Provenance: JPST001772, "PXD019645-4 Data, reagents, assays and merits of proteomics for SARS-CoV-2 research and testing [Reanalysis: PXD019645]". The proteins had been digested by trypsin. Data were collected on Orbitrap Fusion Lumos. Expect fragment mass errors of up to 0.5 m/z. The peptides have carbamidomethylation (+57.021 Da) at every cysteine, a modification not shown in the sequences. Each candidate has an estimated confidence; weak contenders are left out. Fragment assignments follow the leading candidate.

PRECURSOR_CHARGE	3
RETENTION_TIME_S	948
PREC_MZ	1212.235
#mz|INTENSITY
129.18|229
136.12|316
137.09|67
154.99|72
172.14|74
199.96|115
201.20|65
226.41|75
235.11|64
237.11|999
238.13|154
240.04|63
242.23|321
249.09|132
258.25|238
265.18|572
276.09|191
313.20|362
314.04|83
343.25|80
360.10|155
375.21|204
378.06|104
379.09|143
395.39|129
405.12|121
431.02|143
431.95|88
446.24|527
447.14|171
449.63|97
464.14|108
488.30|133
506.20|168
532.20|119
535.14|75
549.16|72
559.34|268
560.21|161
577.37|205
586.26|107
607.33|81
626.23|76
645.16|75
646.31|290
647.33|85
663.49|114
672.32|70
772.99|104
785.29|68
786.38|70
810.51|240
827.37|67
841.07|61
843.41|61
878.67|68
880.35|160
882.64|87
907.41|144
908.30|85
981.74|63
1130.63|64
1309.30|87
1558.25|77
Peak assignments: y2 = 276.09; y3 = 375.21; y4 = 446.24; y5 = 559.34; y6 = 646.31; y7(2+) = 405.12; y11(2+) = 626.23; b2 = 265.18; b3 = 378.06; b4 = 506.20; b5 = 577.37; y1-18 = 129.18; b3-18 = 360.10; b4-18 = 488.30; b6-18 = 672.32; a2 = 237.11; Y immonium = 136.12; y4 13C = 447.14; y6 13C = 647.33
Call: TYLQALPYFDRLDYVSMM[+15.9949]CNEQAYSLAVEK
ID confidence: 0.55
Competing matches: TYLQALPYFDRLDYVSM[+15.9949]MCNEQAYSLAVEK [0.35]
Neutral mass: 3633.683 Da